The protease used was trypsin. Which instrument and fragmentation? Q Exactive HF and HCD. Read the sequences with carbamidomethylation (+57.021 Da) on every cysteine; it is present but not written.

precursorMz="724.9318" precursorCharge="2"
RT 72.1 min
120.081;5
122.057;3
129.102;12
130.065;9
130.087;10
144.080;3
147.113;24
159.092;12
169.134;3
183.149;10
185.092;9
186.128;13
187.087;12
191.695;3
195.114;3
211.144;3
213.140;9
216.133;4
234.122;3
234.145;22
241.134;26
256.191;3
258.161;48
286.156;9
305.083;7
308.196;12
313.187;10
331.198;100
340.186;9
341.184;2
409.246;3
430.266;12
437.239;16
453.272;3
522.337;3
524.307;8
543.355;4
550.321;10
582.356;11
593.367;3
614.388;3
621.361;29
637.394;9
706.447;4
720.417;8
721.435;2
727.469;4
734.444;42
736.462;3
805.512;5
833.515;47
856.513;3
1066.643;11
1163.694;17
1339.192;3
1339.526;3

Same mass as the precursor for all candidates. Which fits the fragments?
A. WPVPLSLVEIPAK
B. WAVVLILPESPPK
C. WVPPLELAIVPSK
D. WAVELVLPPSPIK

Best fit: C
How many b and y ions match? 3 for A, 1 for B, 12 for C and 1 for D.

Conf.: 0.99
Explained peaks:
mz,ion
331.198,y3
258.161,a2
621.361,internal-PPLELA
147.113,y1
234.145,y2
1163.694,y11
437.239,internal-PPLE
430.266,y4
129.102,y1-H2O
308.196,internal-PPL
159.092,Imm-W
582.356,y11++
1066.643,y10
550.321,internal-PPLEL
313.187,y3-H2O
183.149,internal-PL-CO
130.087,y1-NH3
185.092,internal-PS
340.186,internal-PLE
637.394,internal-PLELAI
286.156,b2
524.307,internal-PLELA
727.469,y7
216.133,y2-H2O
543.355,y5
614.388,y6
211.144,internal-PL
856.513,y8
195.114,internal-PP
453.272,internal-PLEL